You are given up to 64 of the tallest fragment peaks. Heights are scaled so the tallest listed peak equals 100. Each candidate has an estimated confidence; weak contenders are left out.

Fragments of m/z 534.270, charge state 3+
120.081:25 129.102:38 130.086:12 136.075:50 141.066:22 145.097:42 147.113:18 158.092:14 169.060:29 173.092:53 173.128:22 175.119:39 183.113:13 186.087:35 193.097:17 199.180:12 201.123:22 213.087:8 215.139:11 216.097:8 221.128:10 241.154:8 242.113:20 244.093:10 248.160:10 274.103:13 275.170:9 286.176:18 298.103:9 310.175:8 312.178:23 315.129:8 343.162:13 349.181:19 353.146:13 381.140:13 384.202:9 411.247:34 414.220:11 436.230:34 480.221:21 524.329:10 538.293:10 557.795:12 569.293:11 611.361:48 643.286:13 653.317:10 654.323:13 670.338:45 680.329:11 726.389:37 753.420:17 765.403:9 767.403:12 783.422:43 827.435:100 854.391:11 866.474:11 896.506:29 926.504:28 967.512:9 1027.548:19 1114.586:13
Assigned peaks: 158.09: a2, 169.06: b2-NH3, 175.12: y1, 186.09: b2, 298.10: b3-NH3, 312.18: y2, 315.13: b3, 411.25: y3, 414.22: y7²⁺, 524.33: y4, 557.80: y10²⁺, 611.36: y5, 726.39: y6, 827.44: y7, 926.50: y8, 1027.55: y9, 1114.59: y10
Proposed peptide: ANETASTVTDSIVHR
ID confidence: 99%
Mods: none | Calculated monoisotopic mass: 1599.7853 Da | Share of listed intensity explained: 36% | Bond coverage: 12 of 14 | From protein: DNA repair/transcription protein MET18/MMS19 (MET18, P40469) | Position in protein: 24-38 | Protein's organism: Saccharomyces cerevisiae | Measured neutral mass: 1599.788 Da | Order taken from the database: A1-N2, T4-A5

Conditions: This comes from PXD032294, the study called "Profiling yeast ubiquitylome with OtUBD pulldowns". In terms of species, the sample is from Saccharomyces cerevisiae. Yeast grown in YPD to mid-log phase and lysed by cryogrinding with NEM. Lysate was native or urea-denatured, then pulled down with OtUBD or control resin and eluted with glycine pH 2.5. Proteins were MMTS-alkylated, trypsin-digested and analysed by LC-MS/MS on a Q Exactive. Recorded for this sample: material: whole cell lysate, affinity pulldown eluate; medium: YPD; time: mid-exponential phase. Proteins were digested with trypsin. Note that the instrument was Q Exactive.